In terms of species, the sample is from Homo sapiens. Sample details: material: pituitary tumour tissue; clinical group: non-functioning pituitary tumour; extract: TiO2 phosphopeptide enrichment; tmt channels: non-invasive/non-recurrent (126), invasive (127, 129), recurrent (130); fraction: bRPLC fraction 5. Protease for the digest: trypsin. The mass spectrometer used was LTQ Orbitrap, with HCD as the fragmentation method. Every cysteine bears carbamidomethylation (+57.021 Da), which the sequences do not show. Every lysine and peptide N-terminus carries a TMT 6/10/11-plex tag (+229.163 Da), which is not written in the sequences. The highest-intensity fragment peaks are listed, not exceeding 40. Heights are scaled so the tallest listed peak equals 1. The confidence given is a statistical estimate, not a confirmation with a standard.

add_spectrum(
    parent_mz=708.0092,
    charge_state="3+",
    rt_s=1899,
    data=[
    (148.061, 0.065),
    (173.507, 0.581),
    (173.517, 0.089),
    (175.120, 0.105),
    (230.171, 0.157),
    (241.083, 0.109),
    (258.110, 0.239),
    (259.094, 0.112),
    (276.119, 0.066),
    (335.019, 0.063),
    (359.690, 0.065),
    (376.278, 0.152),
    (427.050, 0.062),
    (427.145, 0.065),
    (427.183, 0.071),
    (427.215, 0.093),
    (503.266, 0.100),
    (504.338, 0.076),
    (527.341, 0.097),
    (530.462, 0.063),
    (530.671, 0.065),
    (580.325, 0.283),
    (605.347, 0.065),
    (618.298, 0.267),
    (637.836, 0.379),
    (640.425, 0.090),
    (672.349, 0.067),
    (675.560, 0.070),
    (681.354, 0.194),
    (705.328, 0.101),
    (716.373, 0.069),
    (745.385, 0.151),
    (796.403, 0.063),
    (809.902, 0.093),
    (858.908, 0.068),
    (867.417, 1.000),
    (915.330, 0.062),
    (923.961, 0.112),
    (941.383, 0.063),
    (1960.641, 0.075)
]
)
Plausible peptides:
- GTDDSPKDSQEDLQE, probability 99%
PTMs: only the fixed ones | Elemental formula: C81[13C]8H142N20[15N]2O37 | Theoretical neutral mass: 2121.0115 Da | Share of listed intensity explained: 60% | Bond coverage: 11 of 14 | Observed mass: 2121.006 Da | Specificity: one end was not made by the enzyme | Residues the ladder does not order: G1-D3, P6-K7
Marked peaks: 148.061 [y1] | 230.171 [cleaved tag] | 258.110 [y2-H2O] | 259.094 [y2-NH3] | 276.119 [y2] | 503.266 [b3] | 580.325 [b7^2] | 618.298 [b4] | 637.836 [b8^2] | 672.349 [b9-H2O^2] | 681.354 [b9^2] | 705.328 [b5] | 745.385 [b10^2] | 809.902 [b11^2] | 858.908 [b12-NH3^2] | 867.417 [b12^2] | 923.961 [b13^2]